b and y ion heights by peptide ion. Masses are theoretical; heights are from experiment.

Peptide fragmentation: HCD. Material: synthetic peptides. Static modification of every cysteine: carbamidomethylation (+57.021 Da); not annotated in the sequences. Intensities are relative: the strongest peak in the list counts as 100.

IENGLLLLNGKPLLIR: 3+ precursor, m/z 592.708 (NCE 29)
175.119/7 y1
243.134/52 b2
288.203/3 y2
306.216/3 y5 2+
357.177/5 b3
398.774/2 y7 2+
401.287/2 y3
414.198/7 b4
455.795/3 y8 2+
512.337/10 y9 2+
527.282/5 b5
568.879/19 y10 2+
611.424/38 y5
625.421/36 y11 2+
640.366/3 b6
681.963/10 y12 2+
710.474/26 y13 2+
739.519/3 y6
753.451/2 b7
767.496/100 y14 2+
796.540/17 y7
832.017/41 y15 2+
910.583/20 y8
1023.667/13 y9
1136.751/9 y10
1249.835/3 y11

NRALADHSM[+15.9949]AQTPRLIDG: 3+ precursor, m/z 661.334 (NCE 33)
191.066/5 y2
271.151/4 b2
389.701/50 b7 2+
433.217/45 b8 2+
455.272/5 b4
506.735/28 b9 2+
526.310/11 b5
542.254/13 b10 2+
606.283/11 b11 2+
641.337/100 b6
656.807/5 b12 2+
670.388/36 y6
771.436/25 y7
778.395/17 b7
856.425/4 y16 2+
865.427/5 b8
896.468/4 b16 2+
899.495/25 y8
970.532/42 y9
1117.567/9 y10
1204.599/5 y11

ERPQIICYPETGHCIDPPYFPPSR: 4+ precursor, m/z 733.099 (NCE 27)
175.119/8 y1
228.632/29 y4 2+
286.151/5 b2
302.166/7 y5 2+
359.204/14 y3
369.219/10 b6 2+
432.224/16 y7 2+
449.234/11 b7 2+
456.257/93 y4
480.751/48 y8 2+
511.262/11 b4
530.766/6 b8 2+
603.325/40 y5
624.346/23 b5
657.301/8 b16 3+
689.652/7 b17 3+
722.003/4 b18 3+
737.430/16 b6
766.388/21 y6
776.358/4 b19 3+
791.378/4 b13 2+
822.385/5 y14 2+
863.441/25 y7
871.393/7 b14 2+
897.461/18 b7
927.935/7 b15 2+
935.433/41 y16 2+
960.494/45 y8
985.448/100 b16 2+
1016.965/7 y17 2+
1033.975/28 b17 2+
1060.524/20 b8
1096.980/6 y18 2+
1164.033/20 b19 2+
1237.567/6 b20 2+
1348.635/4 y11

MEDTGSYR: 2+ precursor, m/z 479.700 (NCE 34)
175.119/37 y1
261.090/24 b2
338.182/4 y2
376.117/8 b3
425.214/7 y3
482.236/33 y4
583.283/70 y5
698.310/100 y6
827.353/51 y7

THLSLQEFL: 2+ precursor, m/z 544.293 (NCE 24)
132.102/19 y1
239.114/2 b2
279.170/30 y2
340.690/7 b6 2+
352.198/3 b3
405.211/28 b7 2+
408.213/4 y3
439.230/2 b4
478.745/12 b8 2+
536.271/2 y4
552.314/6 b5
680.373/20 b6
809.415/100 b7
956.484/31 b8

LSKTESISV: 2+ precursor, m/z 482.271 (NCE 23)
118.086/23 y1
201.123/12 b2
205.118/100 y2
318.202/2 y3
329.218/2 b3
380.216/4 b7 2+
405.234/2 y4
423.732/22 b8 2+
430.266/2 b4
559.309/14 b5
635.325/1 y6
646.341/18 b6
759.425/63 b7
763.420/17 y7
846.457/24 b8
850.452/21 y8